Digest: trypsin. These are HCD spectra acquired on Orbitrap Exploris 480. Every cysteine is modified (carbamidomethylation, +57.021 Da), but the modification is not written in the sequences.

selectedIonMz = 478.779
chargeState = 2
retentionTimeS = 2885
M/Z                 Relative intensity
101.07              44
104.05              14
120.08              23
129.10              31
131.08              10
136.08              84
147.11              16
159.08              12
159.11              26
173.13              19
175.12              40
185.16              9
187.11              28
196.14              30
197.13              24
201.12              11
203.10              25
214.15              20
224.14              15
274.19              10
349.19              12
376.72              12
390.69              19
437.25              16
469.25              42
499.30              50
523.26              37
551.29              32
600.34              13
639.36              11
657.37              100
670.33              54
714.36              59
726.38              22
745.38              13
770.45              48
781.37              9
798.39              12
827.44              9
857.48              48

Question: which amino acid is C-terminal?
Arginine, R.

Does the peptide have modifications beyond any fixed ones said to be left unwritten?
No modification to report.

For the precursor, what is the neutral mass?
955.543 Da, from (m/z − 1.00728) × 2.

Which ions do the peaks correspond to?
175.12 = y1 | 274.19 = y2 | 499.30 = y4 | 600.34 = y5 | 657.37 = y6 | 770.45 = y7 | 857.48 = y8 | 187.11 = b2 | 639.36 = y6-18 | 376.72 = y7-18(2+) | 159.11 = a2 | 101.07 = imm(Q)

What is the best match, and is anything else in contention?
{"VSLGTPQVR": "99%"}

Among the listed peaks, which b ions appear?
b2.

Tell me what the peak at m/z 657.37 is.
m/z 657.37 is y6: the last 6 residues (GTPQVR), charge 1+.

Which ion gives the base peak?
Peak at m/z 657.37, assigned y6: the last 6 residues (GTPQVR), charge 1+.

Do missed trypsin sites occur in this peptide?
None present.